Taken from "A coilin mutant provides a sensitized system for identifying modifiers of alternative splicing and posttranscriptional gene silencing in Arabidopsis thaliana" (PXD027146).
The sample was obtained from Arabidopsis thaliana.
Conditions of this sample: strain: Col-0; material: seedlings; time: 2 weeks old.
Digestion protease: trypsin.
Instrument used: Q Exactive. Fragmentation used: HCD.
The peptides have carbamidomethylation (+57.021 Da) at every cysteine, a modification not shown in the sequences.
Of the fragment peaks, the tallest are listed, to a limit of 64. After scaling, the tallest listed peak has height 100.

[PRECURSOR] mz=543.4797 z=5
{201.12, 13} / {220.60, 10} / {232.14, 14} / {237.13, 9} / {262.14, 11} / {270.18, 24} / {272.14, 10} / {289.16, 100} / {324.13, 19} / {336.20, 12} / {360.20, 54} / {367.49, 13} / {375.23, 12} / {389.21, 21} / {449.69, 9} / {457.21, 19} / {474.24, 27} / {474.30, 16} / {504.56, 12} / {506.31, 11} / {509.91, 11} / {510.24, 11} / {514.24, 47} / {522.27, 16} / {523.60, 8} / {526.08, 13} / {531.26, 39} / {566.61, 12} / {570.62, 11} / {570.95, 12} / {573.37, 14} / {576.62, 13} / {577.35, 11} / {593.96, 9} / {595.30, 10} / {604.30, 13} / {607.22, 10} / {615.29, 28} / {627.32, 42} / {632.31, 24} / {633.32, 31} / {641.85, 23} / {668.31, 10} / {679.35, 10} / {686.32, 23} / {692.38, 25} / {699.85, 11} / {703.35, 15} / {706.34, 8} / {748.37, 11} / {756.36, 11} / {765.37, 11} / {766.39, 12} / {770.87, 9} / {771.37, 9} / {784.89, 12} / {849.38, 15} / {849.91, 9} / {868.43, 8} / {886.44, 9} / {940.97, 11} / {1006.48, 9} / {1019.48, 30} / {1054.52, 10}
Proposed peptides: {"AVVVHADPDDLGKGGHELSLATGNAGGR": 0.99}
Mods: none
Molecular formula: C114H185N37O40
Monoisotopic mass: 2712.3580 Da
Precursor mass error: +1.5 ppm
Intensity explained: 62%
Bond coverage: 17 of 27
Observed mass: 2712.362 Da
Fragment ions:
201.12,internal LS
232.14,y2
237.13,internal VH
270.18,b3
272.14,y3-NH3
289.16,y3
324.13,internal HAD
336.20,internal VVH
360.20,y4
457.21,y5-NH3
474.24,y5
506.31,b5
510.24,b10++
514.24,y6-NH3
523.60,b16+++
531.26,y6
566.61,b17+++
577.35,b6
595.30,b12++
604.30,b18+++
615.29,y7-NH3
632.31,y7
633.32,b19+++
679.35,b14-NH3++
686.32,y8-NH3
692.38,b7
703.35,y8
784.89,b16++
886.44,b9-H2O
940.97,b19-NH3++
1019.48,b10